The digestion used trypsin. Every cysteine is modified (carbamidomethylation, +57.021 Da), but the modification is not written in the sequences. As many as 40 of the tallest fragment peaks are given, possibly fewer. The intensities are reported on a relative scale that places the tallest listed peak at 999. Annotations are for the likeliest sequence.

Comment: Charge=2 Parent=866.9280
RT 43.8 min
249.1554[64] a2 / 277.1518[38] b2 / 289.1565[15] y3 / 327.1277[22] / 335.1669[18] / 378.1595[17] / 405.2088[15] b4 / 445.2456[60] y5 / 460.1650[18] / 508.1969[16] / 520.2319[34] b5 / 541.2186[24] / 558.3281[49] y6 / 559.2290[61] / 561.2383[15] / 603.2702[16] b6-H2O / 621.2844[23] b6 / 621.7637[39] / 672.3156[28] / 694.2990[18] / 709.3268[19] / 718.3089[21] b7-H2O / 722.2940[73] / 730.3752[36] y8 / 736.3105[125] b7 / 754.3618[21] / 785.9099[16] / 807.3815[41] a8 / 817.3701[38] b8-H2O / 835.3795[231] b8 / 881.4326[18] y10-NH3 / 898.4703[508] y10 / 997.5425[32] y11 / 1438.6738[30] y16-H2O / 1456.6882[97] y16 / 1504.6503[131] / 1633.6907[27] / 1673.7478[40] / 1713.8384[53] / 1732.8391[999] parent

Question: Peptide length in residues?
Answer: Residues: 18.

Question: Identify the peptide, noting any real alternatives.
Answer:
1) YIGADTDVPAGDIGVGGR (confident, 99%)

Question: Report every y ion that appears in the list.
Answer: y3, y5, y6, y8, y10, y11 and y16.

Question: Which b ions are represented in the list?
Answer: b2, b4, b5, b6, b7 and b8.

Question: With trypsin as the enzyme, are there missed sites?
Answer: None present.

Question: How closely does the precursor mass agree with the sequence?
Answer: The theoretical m/z is 866.9287, which gives an error of -0.8 ppm.